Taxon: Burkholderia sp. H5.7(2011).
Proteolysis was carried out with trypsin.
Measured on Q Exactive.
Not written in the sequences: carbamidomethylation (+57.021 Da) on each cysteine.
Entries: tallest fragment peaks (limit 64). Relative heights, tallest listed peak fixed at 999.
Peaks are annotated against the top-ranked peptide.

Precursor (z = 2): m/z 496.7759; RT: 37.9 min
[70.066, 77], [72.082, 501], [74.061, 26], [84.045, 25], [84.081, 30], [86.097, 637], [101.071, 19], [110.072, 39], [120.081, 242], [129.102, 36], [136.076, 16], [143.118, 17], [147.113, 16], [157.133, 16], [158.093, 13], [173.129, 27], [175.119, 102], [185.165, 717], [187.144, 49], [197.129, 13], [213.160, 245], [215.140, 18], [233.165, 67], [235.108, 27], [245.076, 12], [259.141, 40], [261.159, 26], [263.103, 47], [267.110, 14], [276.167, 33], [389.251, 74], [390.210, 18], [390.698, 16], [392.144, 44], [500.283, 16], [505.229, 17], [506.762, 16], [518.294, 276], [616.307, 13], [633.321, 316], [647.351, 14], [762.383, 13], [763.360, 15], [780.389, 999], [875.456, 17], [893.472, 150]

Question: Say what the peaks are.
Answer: 72.082 imm(V), 74.061 imm(T), 84.045 imm(E-H2O), 86.097 imm(L/I), 120.081 imm(F), 158.093 y1-NH3, 175.119 y1, 185.165 a2, 187.144 IT-CO internal, 197.129 IT-H2O internal, 213.160 b2, 215.140 IT internal, 233.165 LF-CO internal, 235.108 FD-CO internal, 245.076 DE internal, 259.141 y2-NH3, 261.159 LF internal, 263.103 FD internal, 276.167 y2, 389.251 y3, 390.698 y6++, 392.144 FDE internal, 500.283 y4-H2O, 505.229 LFDE internal, 518.294 y4, 633.321 y5, 762.383 y6-H2O, 763.360 y6-NH3, 780.389 y6, 875.456 y7-H2O, 893.472 y7

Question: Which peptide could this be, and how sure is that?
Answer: VLFDEITR, probability 99%